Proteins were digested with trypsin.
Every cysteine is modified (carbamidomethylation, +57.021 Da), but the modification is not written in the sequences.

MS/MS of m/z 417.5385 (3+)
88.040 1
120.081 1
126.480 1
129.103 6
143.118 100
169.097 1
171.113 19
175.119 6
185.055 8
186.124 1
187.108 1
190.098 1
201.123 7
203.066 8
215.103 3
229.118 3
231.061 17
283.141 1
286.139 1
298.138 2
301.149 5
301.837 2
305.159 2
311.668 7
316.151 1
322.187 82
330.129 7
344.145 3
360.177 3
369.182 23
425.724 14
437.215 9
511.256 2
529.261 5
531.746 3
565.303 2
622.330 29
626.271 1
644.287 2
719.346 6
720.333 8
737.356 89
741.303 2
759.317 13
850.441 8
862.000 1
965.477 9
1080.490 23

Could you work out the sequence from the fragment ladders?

A precursor at m/z 417.5385 with charge 3+ means a neutral mass of 1249.594 Da.

Reading the y ions from the C-terminus, with water plus a proton (19.018) as the start:
y1 175.119: +156.101 = R
y2 322.187: +147.068 = F
y3 437.215: +115.028 = D
y4 565.303: +128.088 = K
y5 622.330: +57.027 = G
y6 737.356: +115.026 = a mass that would fit D
y7 850.441: +113.085 = L/I
y9 1080.490: +230.049 = a mass that would fit D + D
Going from the last y ion to the whole peptide (MH+): 170.11 = a gap (could be A + V, or G + L/I, in either order)

b series from the N-terminal end, starting value H+ (1.007):
b2 171.113: +170.106 = a gap (could be A + V, or G + L/I, in either order)
b3 286.139: +115.026 = D

From b 286.139, y 850.441 and the neutral mass: 115.03 = D

Result: {170.106}DDL{115.026}GKDFR, incomplete where a mass is shown. Mass does not tell L from I, so L stands for either.

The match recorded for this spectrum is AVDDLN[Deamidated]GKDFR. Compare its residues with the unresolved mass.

170.106 = AV (calculated 170.106)
115.026 = N[Deamidated] (calculated 115.027)
Calculated mass 1249.594 Da; observed 1249.594 Da.

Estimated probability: 0.99
Peaks accounted for: 175.12 y1, 322.19 y2, 437.22 y3, 565.30 y4, 622.33 y5, 311.67 y5²⁺, 737.36 y6, 369.18 y6²⁺, 850.44 y7, 425.72 y7²⁺, 1080.49 y9, 171.11 b2, 286.14 b3, 305.16 y2-NH3, 719.35 y6-H2O, 720.33 y6-NH3, 360.18 y6-H2O²⁺, 531.75 y9-H2O²⁺, 143.12 a2, 186.12 int. GK, 187.11 int. VD-CO, 201.12 int. DL-CO, 203.07 int. DD-CO, 215.10 int. VD, 229.12 int. DL, 231.06 int. DD, 301.15 int. N[Deamidated]GK, 330.13 int. VDD, 344.15 int. DDL, 88.04 imm(D), 120.08 imm(F)